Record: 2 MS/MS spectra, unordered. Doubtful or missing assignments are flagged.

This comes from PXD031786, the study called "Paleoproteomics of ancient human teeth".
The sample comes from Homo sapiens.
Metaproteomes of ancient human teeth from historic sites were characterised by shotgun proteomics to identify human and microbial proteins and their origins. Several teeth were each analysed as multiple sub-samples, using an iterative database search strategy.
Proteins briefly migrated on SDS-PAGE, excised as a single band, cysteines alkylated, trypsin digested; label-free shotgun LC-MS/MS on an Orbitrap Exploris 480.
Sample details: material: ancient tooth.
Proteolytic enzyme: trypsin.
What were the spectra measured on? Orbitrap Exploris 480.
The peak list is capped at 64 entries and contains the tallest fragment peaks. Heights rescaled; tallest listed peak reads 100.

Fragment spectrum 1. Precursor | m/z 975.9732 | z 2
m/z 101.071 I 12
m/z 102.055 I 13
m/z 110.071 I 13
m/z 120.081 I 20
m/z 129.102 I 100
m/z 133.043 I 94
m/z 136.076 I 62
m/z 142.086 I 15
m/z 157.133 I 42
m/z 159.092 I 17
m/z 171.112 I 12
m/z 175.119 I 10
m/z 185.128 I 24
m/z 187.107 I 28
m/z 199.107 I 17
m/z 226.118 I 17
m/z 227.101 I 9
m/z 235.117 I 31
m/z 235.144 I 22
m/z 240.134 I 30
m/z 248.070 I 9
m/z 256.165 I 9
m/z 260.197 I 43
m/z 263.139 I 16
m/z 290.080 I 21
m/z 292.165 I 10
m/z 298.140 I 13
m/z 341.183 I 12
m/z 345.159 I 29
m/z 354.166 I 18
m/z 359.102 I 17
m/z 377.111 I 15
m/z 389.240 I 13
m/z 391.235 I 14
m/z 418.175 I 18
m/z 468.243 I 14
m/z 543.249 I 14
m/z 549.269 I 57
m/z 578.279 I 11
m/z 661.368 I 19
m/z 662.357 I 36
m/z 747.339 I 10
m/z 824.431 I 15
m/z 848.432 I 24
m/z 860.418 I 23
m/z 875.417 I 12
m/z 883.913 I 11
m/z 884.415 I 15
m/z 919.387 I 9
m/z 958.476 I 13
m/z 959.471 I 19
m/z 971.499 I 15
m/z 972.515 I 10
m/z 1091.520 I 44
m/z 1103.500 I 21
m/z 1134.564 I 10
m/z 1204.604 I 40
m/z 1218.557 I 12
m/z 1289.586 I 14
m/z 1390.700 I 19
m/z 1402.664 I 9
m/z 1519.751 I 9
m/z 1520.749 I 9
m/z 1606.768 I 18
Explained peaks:
y(2)+ +KL 260.197
y(3)+ +E 389.240
y(4)+ +C[Carbamidomethyl] 549.269
y(5)+ +L 662.357
y(6)+ +W 848.432
y(8)+ +DQ 1091.520
y(9)+ +L 1204.604
y(10)+ +K[Carboxymethyl] 1390.700
y(11)+ +E 1519.751
y(12)+ +S 1606.768
y(13)++ +C[Carbamidomethyl] 883.913
b(2)+ +AL 185.128
b(3)+ +C[Carbamidomethyl] 345.159
b(6)+ +SEK[Carboxymethyl] 747.339
b(7)+ +L 860.418
b(9)+ +DQ 1103.500
b(10)+ +W 1289.586
b(11)+ +L 1402.664
y(7)-H2O+ 958.476
y(7)-NH3+ 959.471
b(9)-H2O++ 543.249
a(2)+ 157.133
internal C[Carbamidomethyl]SE-H2O 359.102
internal C[Carbamidomethyl]SE 377.111
internal C[Carbamidomethyl]EK 418.175
imm(Q) 101.071
imm(E) 102.055
imm(C(cam)) 133.043
imm(W) 159.092
y(13)++ 13C 884.415
y(11)+ 13C 1520.749
Top candidate: ALC[Carbamidomethyl]SEK[Carboxymethyl]LDQWLC[Carbamidomethyl]EKL (confidence 0.75)

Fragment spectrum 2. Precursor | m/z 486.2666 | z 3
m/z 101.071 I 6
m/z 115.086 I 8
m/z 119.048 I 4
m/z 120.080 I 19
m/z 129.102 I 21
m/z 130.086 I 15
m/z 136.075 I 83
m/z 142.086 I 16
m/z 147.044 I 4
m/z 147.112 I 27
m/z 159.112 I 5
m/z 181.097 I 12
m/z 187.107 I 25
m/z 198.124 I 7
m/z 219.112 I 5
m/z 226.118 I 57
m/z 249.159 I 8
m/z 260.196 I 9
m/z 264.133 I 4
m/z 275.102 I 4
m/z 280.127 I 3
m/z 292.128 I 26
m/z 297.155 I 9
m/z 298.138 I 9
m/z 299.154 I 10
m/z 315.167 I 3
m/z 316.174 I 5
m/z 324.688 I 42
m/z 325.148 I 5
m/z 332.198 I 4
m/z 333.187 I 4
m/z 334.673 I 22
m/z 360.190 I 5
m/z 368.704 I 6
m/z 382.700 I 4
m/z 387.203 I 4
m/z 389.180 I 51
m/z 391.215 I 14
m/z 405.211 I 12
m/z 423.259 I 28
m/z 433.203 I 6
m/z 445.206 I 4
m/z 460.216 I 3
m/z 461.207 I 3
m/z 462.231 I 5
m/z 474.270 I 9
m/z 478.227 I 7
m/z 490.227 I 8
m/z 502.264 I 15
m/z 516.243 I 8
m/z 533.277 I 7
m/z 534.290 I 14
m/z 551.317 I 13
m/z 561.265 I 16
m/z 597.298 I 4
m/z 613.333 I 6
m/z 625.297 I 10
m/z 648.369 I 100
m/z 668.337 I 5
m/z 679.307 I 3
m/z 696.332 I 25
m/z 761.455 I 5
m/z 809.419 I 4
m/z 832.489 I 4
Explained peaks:
y(1)+ +K 147.112
y(2)+ +L 260.196
y(3)+ +Y 423.259
y(4)+ +Q 551.317
y(5)+ +P 648.369
y(5)++ 324.688
y(6)+ +L 761.455
y(7)+ +A 832.489
b(2)+ +YQ 292.128
b(3)+ +K[Carboxymethyl] 478.227
b(4)+ +F 625.297
b(5)+ +A 696.332
b(6)+ +L 809.419
b(6)++ 405.211
y(1)-H2O+ 129.102
y(1)-NH3+ 130.086
y(4)-NH3+ 534.290
y(5)-NH3++ 316.174
b(2)-NH3+ 275.102
b(3)-H2O+ 460.216
b(5)-NH3+ 679.307
a(2)+ 264.133
a(4)+ 597.298
a(5)+ 668.337
internal PQ-CO 198.124
internal FA 219.112
internal PQ 226.118
internal QK[Carboxymethyl] 315.167
internal FAL 332.198
internal PQY 389.180
internal QK[Carboxymethyl]F 462.231
internal LPQY 502.264
imm(Q) 101.071
imm(F) 120.080
imm(Y) 136.075
Top candidate: YQK[Carboxymethyl]FALPQYLK (confidence 0.75)